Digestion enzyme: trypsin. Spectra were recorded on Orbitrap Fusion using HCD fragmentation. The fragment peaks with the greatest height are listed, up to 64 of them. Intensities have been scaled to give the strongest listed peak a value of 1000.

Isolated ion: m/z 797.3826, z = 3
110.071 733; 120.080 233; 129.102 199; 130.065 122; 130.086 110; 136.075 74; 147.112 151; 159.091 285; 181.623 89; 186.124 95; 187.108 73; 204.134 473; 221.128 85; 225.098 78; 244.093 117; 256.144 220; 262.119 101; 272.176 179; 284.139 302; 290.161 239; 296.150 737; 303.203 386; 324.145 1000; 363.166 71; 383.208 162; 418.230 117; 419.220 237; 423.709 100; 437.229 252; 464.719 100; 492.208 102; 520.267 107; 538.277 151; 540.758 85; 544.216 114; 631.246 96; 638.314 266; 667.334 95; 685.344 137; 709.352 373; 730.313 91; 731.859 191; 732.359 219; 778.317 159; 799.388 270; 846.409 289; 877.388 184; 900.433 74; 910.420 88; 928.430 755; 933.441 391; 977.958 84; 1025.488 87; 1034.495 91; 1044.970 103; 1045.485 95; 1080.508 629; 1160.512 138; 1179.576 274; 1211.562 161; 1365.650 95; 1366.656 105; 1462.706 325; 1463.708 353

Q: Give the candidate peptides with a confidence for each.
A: HWITFNEPWVFSHAGYDVGK
Certainty: confident, 99%

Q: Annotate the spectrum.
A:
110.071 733 [Imm-H]; 120.080 233 [Imm-F]; 129.102 199 [y1-H2O]; 130.065 122 [none]; 130.086 110 [y1-NH3]; 136.075 74 [Imm-Y]; 147.112 151 [y1]; 159.091 285 [Imm-W]; 181.623 89 [none]; 186.124 95 [y2-H2O]; 187.108 73 [y2-NH3]; 204.134 473 [y2]; 221.128 85 [none]; 225.098 78 [int SH]; 244.093 117 [int NE]; 256.144 220 [int PW-CO]; 262.119 101 [int FN]; 272.176 179 [none]; 284.139 302 [int PW]; 290.161 239 [none]; 296.150 737 [a2]; 303.203 386 [y3]; 324.145 1000 [b2]; 363.166 71 [int TFN]; 383.208 162 [int PWV]; 418.230 117 [y4]; 419.220 237 [b3-H2O]; 423.709 100 [y8++]; 437.229 252 [b3]; 464.719 100 [b7++]; 492.208 102 [int TFNE]; 520.267 107 [b4-H2O]; 538.277 151 [b4]; 540.758 85 [y10++]; 544.216 114 [none]; 631.246 96 [none]; 638.314 266 [y6]; 667.334 95 [b5-H2O]; 685.344 137 [b5]; 709.352 373 [y7]; 730.313 91 [none]; 731.859 191 [y13++]; 732.359 219 [y13++ isotope]; 778.317 159 [none]; 799.388 270 [b6]; 846.409 289 [y8]; 877.388 184 [none]; 900.433 74 [a7]; 910.420 88 [b7-H2O]; 928.430 755 [b7]; 933.441 391 [y9]; 977.958 84 [b16-H2O++]; 1025.488 87 [b8]; 1034.495 91 [none]; 1044.970 103 [none]; 1045.485 95 [none]; 1080.508 629 [y10]; 1160.512 138 [none]; 1179.576 274 [y11]; 1211.562 161 [b9]; 1365.650 95 [y12]; 1366.656 105 [y12 isotope]; 1462.706 325 [y13]; 1463.708 353 [y13 isotope]

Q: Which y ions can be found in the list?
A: y1, y2, y3, y4, y6, y7, y8, y9, y10, y11, y12 and y13.

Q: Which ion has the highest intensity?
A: m/z 324.145, ion b2, the first 2 residues (HW), charge 1+.

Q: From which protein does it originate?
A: Beta-glucosidase 23 (BGLU23, Q9SR37), residues 197 to 216 (shared; other genes: 2).

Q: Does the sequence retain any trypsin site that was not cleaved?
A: It has none.